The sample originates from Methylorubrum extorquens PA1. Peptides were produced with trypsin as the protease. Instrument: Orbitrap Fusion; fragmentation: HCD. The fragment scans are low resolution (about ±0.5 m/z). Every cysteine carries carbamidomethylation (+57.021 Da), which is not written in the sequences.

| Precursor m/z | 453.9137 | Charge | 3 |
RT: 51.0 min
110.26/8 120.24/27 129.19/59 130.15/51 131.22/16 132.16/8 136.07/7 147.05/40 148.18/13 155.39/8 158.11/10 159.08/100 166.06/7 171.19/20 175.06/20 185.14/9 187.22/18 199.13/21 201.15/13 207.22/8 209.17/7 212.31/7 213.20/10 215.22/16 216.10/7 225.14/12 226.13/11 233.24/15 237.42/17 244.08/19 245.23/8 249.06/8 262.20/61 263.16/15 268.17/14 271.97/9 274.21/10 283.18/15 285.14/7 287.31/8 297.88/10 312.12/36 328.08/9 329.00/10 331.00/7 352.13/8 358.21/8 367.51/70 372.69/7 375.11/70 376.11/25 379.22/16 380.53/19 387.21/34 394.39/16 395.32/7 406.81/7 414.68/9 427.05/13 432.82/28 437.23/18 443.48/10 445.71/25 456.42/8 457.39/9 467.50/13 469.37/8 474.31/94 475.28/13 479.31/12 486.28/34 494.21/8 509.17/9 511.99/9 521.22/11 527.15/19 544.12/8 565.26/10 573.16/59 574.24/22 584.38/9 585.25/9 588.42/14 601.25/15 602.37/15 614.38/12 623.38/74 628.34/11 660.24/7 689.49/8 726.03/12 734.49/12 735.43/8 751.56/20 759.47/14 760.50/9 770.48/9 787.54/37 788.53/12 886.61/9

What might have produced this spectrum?
KNDVSGWVVLDK (99%)

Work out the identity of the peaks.
159.08 imm(W) | 474.31 y4 | 375.11 y3 | 262.20 y2 | 573.16 y5 | 129.19 y1-H2O | 147.05 y1 | 787.54 b7 | 376.11 y3+i | 574.24 y5+i | 380.53 y6(2+) | 215.22 a2 | 394.39 b7(2+) | 601.25 b6 | 759.47 y6 | 475.28 y4+i | 225.14 b2-H2O | 788.53 b7+i | 544.12 b5